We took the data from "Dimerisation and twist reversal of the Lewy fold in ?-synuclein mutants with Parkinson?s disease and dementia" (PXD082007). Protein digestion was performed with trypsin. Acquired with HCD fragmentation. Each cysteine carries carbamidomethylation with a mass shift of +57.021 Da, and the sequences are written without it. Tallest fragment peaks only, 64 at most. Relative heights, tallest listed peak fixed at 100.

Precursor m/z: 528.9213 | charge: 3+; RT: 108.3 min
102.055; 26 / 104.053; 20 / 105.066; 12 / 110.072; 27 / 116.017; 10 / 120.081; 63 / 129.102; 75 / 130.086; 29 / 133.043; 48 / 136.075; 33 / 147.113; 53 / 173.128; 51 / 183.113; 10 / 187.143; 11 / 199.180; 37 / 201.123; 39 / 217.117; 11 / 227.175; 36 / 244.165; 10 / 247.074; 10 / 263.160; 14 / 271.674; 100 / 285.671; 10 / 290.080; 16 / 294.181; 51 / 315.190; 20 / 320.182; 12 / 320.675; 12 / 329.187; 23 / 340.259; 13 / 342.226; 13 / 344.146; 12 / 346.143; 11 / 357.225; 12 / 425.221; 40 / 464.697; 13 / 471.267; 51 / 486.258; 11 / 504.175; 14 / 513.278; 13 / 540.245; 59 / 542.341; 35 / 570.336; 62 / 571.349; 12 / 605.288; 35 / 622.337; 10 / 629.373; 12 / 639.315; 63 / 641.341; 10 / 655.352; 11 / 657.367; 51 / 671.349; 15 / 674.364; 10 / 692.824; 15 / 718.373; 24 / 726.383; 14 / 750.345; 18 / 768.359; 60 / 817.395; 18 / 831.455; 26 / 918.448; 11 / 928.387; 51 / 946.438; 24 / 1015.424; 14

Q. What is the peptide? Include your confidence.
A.
* SLRNVSCEVDMFK: very strong

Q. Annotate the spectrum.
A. 102.055 = imm E | 104.053 = imm M | 120.081 = imm F | 129.102 = y1-H2O | 130.086 = y1-NH3 | 133.043 = imm C(cam) | 147.113 = y1 | 173.128 = a2 | 183.113 = b2-H2O | 201.123 = b2 | 247.074 = internal DM | 285.671 = b5^2+ | 290.080 = internal CE | 294.181 = y2 | 320.182 = b6-H2O^2+ | 320.675 = b6-NH3^2+ | 329.187 = b6^2+ | 344.146 = internal EVD | 346.143 = internal VDM | 357.225 = b3 | 425.221 = y3 | 464.697 = y7^2+ | 471.267 = b4 | 504.175 = internal CEVD | 540.245 = y4 | 542.341 = a5 | 570.336 = b5 | 629.373 = a6 | 639.315 = y5 | 657.367 = b6 | 692.824 = y11^2+ | 750.345 = y6-H2O | 768.359 = y6 | 817.395 = b7 | 918.448 = a8 | 928.387 = y7 | 946.438 = b8 | 1015.424 = y8